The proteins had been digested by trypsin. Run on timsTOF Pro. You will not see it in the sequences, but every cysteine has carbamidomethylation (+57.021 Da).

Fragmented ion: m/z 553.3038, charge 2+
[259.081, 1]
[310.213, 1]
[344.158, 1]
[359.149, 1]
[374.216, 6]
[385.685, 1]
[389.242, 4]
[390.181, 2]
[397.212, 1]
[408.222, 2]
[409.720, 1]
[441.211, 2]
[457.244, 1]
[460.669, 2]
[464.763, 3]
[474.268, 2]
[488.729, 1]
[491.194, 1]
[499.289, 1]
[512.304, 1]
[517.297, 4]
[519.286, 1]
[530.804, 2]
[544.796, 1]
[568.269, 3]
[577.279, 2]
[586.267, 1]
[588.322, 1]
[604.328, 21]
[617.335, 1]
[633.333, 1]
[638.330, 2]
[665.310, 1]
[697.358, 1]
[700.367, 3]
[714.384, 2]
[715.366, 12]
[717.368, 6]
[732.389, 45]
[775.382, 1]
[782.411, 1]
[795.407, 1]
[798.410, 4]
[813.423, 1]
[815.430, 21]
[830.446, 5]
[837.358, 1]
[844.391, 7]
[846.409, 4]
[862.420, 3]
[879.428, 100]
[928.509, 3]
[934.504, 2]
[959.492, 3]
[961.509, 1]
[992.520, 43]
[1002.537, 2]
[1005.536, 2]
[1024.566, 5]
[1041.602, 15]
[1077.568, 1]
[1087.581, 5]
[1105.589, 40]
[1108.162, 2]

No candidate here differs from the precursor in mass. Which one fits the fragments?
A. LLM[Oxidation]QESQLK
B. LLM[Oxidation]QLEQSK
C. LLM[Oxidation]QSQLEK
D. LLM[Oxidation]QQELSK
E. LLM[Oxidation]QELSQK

C, that is, LLM[Oxidation]QSQLEK. Matches among the b and y ions: 7 for A, 6 for B, 10 for C, 6 for D and 6 for E.

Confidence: firm, 99%
Marked peaks: 389.242 (y3), 517.297 (y4), 604.328 (y5), 732.389 (y6), 879.428 (y7), 992.520 (y8), 374.216 (b3), 717.368 (b6), 830.446 (b7), 959.492 (b8), 499.289 (y4-H2O), 714.384 (y6-H2O), 715.366 (y6-NH3), 815.430 (y7-CH4SO), 928.509 (y8-CH4SO), 310.213 (b3-CH4SO), 813.423 (b7-NH3), 544.796 (prec-NH3++), 344.158 (int. QSQ), 457.244 (int. QSQL), 491.194 (int. M[Oxidation]QSQ)